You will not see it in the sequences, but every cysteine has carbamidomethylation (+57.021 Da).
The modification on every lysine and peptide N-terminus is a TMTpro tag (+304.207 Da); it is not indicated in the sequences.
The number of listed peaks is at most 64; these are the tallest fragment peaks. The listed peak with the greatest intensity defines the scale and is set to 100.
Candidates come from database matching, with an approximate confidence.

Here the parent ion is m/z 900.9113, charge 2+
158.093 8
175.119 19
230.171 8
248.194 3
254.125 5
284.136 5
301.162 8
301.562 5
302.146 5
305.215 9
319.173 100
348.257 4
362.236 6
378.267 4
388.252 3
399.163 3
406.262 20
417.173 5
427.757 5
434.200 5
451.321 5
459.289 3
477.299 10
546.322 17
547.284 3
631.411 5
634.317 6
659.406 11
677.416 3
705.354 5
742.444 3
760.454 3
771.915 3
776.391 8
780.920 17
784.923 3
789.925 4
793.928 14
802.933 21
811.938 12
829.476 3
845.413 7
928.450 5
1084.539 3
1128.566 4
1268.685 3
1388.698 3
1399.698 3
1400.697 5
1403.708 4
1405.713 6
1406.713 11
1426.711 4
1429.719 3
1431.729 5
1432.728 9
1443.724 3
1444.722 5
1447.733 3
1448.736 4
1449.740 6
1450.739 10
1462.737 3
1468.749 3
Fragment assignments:
y_1	175.119
y_3	319.173
y_4	434.200
y_5	547.284
y_6	634.317
y_7	705.354
y_8	776.391
b_1	406.262
b_2	477.299
y_1-17	158.093
y_3-18	301.162
y_3-17	302.146
y_4-17	417.173
y_9-98	845.413
b_2-18	459.289
b_3-98	546.322
b_4-98	659.406
b_5-98	760.454
a_1	378.267
whole tag	305.215
Candidate: TAS[Phospho]LTS[Phospho]AASIDGSR (0.65); else TASLT[Phospho]S[Phospho]AASIDGSR (0.35)
Positional isomers that this scan does not fully resolve.
Protein match: Protein NDRG2 (Ndrg2, Q9QYG0)
Position in protein: 330-343
Taxon: Mus musculus

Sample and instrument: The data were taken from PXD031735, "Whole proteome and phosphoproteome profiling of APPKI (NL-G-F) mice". Sample from Mus musculus. Recorded for this sample: material: brain. The sample was digested using trypsin. Instrument: Q Exactive HF (fragmentation by HCD).